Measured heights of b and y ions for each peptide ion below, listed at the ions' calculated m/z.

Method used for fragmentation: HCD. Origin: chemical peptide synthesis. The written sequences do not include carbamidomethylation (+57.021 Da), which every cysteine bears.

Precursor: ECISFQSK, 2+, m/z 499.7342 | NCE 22
147.113; 3 (y1)
234.145; 14 (y2)
290.081; 19 (b2)
355.198; 9 (y6++)
362.203; 15 (y3)
403.165; 3 (b3)
435.213; 6 (y7++)
509.272; 28 (y4)
596.304; 100 (y5)
709.388; 52 (y6)
869.419; 1 (y7)

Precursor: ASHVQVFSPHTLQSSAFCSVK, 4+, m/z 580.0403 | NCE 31
147.113; 44 (y1)
159.076; 7 (b2)
246.181; 8 (y2)
262.135; 6 (b5++)
296.135; 28 (b3)
320.660; 16 (y5++)
333.213; 19 (y3)
395.204; 25 (b4)
428.719; 9 (b8++)
493.244; 59 (y4)
523.262; 46 (b5)
545.775; 17 (b10++)
596.299; 39 (b11++)
622.331; 45 (b6)
640.312; 100 (y5)
652.841; 22 (b12++)
682.835; 13 (y12++)
711.349; 83 (y6)
716.870; 28 (b13++)
720.362; 7 (y19+++)
760.386; 17 (b14++)
769.399; 17 (b7)
774.877; 8 (y14++)
798.381; 29 (y7)
803.902; 5 (b15++)
839.421; 6 (b16++)
848.412; 11 (y15++)
856.431; 12 (b8)
885.413; 36 (y8)
1013.472; 6 (y9)
1036.486; 7 (b19++)

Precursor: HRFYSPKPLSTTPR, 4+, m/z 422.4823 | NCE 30
136.589; 2 (y2++)
147.587; 3 (b2++)
175.119; 21 (y1)
187.113; 3 (y3++)
221.121; 4 (b3++)
272.172; 44 (y2)
294.167; 8 (b2)
302.653; 8 (b4++)
306.164; 3 (b7+++)
338.515; 33 (b8+++)
346.169; 31 (b5++)
361.877; 1 (y10+++)
373.219; 23 (y3)
376.210; 12 (b9+++)
386.222; 9 (y7++)
394.696; 11 (b6++)
405.221; 5 (b10+++)
441.236; 4 (b3)
450.269; 1 (y8++)
458.743; 32 (b7++)
474.267; 40 (y4)
507.269; 9 (b8++)
542.311; 2 (y10++)
561.299; 100 (y5)
563.811; 6 (b9++)
604.299; 11 (b4)
607.327; 4 (b10++)
657.851; 2 (b11++)
674.383; 19 (y6)
691.331; 29 (b5)
771.436; 15 (y7)
788.384; 2 (b6)
916.479; 5 (b7)

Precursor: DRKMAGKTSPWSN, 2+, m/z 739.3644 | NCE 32
133.061; 15 (y1)
220.093; 9 (y2)
272.135; 12 (b2)
400.230; 8 (b3)
406.172; 8 (y3)
488.256; 17 (b9++)
503.225; 78 (y4)
531.271; 11 (b4)
536.782; 23 (b10++)
590.257; 22 (y5)
602.308; 16 (b5)
603.800; 4 (y11++)
629.822; 78 (b11++)
659.329; 22 (b6)
673.338; 100 (b12++)
681.851; 61 (y12++)
787.424; 43 (b7)
876.421; 8 (y8)
888.472; 20 (b8)
975.504; 55 (b9)
1072.557; 4 (b10)
1206.594; 7 (y11)
1258.636; 6 (b11)

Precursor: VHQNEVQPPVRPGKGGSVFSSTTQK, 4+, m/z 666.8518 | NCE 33
147.113; 16 (y1)
237.135; 85 (b2)
275.171; 5 (y2)
304.643; 9 (b5++)
365.193; 22 (b3)
376.219; 12 (y3)
479.236; 5 (b4)
564.299; 12 (y5)
608.279; 34 (b5)
610.667; 12 (y18+++)
642.333; 42 (y13++)
642.844; 18 (b11++)
651.331; 24 (y6)
707.347; 20 (b6)
798.399; 42 (y7)
835.406; 9 (b7)
866.971; 19 (y17++)
915.497; 100 (y18++)
979.526; 16 (y19++)
1029.061; 8 (y20++)

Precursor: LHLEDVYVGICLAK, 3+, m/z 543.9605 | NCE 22
147.113; 2 (y1)
218.150; 2 (y2)
251.150; 1 (b2)
302.678; 1 (y5++)
331.189; 5 (y6++)
331.234; 1 (y3)
354.190; 2 (b6++)
364.234; 1 (b3)
380.723; 22 (y7++)
435.721; 12 (b7++)
462.255; 7 (y8++)
485.256; 7 (b8++)
491.265; 9 (y4)
493.277; 1 (b4)
513.766; 2 (b9++)
570.308; 1 (b10++)
604.349; 12 (y5)
608.304; 7 (b5)
650.324; 1 (b11++)
661.370; 100 (y6)
690.366; 1 (y12++)
707.372; 55 (b6)
760.439; 32 (y7)
870.436; 62 (b7)
923.502; 5 (y8)
969.504; 3 (b8)
1026.526; 3 (b9)